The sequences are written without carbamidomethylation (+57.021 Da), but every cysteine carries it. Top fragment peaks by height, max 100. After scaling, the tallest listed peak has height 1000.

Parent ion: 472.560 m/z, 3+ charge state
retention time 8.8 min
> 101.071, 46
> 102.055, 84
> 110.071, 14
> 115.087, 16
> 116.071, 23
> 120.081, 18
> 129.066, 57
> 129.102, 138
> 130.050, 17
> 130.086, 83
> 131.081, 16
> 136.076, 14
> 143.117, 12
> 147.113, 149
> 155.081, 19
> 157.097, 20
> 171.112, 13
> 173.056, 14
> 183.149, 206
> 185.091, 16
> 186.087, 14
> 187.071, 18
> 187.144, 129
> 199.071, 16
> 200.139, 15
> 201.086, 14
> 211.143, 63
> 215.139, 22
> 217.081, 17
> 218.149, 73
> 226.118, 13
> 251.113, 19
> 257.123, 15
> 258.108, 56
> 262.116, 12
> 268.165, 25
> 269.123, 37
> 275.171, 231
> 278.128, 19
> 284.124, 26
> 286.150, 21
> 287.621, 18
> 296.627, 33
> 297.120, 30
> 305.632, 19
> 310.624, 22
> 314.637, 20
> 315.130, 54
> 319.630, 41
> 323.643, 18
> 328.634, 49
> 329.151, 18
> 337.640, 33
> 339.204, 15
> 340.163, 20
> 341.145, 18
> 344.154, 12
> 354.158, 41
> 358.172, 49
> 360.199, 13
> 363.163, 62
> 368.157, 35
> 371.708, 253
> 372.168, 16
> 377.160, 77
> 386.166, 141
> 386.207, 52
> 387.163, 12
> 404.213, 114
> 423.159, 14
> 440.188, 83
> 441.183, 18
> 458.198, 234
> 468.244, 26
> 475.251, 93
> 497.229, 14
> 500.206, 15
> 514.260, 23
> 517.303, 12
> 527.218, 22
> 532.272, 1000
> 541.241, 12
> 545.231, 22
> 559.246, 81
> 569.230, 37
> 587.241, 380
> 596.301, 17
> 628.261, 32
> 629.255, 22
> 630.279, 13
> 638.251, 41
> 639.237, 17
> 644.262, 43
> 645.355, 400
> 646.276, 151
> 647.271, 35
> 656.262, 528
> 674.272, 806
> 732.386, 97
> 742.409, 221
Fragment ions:
147.113 y1 +K
218.149 y2 +A
275.171 y3 +G
404.213 y4 +E
475.251 y5 +A
532.272 y6 +G
645.355 y7 +L
742.409 y8 +P
371.708 y8++
286.150 b2 +ER
458.198 b4 +GD
587.241 b5 +E
674.272 b6 +S
337.640 b6++
386.166 b7++ +P
129.102 y1-H2O
130.086 y1-NH3
200.139 y2-H2O
386.207 y4-H2O
514.260 y6-H2O
269.123 b2-NH3
440.188 b4-H2O
569.230 b5-H2O
656.262 b6-H2O
328.634 b6-H2O++
377.160 b7-H2O++
102.055 a1
559.246 a5
646.276 a6
101.071 internal-GA-CO
129.066 internal-GA
143.117 internal-LG-CO
157.097 internal-SP-CO
171.112 internal-LG
173.056 internal-GD
183.149 internal-PL-CO
185.091 internal-SP
187.071 internal-EG
199.071 internal-ES-H2O
201.086 internal-AE
211.143 internal-PL
217.081 internal-ES
258.108 internal-GAE
268.165 internal-PLG
315.130 internal-GAEG
339.204 internal-PLGA
468.244 internal-PLGAE
Possible peptides: {"ERGDESPLGAEGAK": 0.90}
Formula: C57H94N18O24
Share of listed intensity explained: 82%
Protein: Paralemmin-3 (PALM3, A6NDB9)
Species: Homo sapiens
Precursor neutral mass: 1414.658 Da

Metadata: Sample origin: Homo sapiens. The sample: method: Q Exactive, LC-MS/MS. The sample was digested using trypsin. Ion dissociation was performed by HCD.